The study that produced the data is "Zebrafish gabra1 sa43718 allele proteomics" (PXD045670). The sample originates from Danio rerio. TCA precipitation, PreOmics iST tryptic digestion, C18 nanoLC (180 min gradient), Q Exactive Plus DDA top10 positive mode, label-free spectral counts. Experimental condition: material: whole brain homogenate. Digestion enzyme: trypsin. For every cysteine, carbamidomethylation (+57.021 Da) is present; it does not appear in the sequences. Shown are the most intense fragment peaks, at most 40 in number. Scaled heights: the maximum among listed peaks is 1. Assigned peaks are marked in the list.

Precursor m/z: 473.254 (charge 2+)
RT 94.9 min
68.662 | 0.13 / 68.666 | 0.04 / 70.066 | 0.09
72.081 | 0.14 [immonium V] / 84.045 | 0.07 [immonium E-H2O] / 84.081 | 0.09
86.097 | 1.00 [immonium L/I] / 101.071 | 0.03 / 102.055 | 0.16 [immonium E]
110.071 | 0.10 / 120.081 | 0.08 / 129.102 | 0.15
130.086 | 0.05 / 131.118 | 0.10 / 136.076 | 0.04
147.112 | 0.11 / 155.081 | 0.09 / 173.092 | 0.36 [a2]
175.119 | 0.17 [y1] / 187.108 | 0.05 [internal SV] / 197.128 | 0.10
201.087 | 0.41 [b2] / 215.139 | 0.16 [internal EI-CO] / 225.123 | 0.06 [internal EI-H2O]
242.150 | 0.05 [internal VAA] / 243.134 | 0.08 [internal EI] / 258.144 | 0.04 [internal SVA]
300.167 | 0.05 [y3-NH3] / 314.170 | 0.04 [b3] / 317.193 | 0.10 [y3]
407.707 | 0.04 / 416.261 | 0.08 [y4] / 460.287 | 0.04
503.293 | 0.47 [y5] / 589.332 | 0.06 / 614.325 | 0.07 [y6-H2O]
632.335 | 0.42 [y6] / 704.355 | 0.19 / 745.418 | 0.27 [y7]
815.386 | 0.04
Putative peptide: AEIESVAAR
How sure: 99%
PTMs: none | Elemental formula: C39H68N12O15 | Calculated monoisotopic mass: 944.4927 Da | Bond coverage: 6 of 8 | Precursor neutral mass: 944.493 Da